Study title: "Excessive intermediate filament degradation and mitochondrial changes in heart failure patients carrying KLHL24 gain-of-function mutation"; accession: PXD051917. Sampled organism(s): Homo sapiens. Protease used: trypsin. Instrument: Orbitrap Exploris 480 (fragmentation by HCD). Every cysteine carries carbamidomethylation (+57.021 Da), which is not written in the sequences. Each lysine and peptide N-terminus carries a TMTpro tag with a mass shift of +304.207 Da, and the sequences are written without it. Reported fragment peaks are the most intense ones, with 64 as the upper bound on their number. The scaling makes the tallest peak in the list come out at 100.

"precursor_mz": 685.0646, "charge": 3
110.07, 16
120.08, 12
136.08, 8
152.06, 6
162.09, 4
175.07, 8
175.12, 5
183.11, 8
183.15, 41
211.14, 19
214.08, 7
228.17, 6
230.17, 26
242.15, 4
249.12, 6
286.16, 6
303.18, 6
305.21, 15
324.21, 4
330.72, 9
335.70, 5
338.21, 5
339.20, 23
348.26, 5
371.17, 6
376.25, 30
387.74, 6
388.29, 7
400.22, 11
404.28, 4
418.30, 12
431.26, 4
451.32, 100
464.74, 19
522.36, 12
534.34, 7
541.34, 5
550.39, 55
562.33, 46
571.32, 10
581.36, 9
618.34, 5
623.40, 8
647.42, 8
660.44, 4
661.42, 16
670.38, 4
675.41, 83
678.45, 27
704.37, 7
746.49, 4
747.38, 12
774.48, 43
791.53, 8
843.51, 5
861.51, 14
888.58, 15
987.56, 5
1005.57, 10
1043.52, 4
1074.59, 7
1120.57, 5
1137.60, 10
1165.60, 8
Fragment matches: 175.07 internal SS, 183.15 internal PL-CO, 211.14 internal PL, 242.15 internal LQ, 305.21 whole tag, 339.20 internal PLQ, 348.26 a1, 371.17 internal CPL, 376.25 b1, 451.32 y1, 534.34 a2, 550.39 y2, 562.33 b2, 647.42 a3, 660.44 y3-H2O, 661.42 y3-NH3, 675.41 b3, 678.45 y3, 746.49 a4, 774.48 b4, 791.53 y4, 843.51 b5-H2O, 861.51 b5, 888.58 y5, 987.56 b7-H2O, 1005.57 b7, 1137.60 a8, 1165.60 b8
Best match: AWLVSSGCPLQVK [99%]
Formula: C81[13C]14H155N19[15N]4O24S; Calculated mass: 2052.1687 Da; Precursor mass error: +1.6 ppm; Matched intensity: 68%; Bond coverage: 11 of 12; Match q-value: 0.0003; From protein: SURP and G-patch domain-containing protein 2 (SUGP2, Q8IX01); Taxon: Homo sapiens; Observed mass: 2052.172 Da; Order taken from the database: S6-G7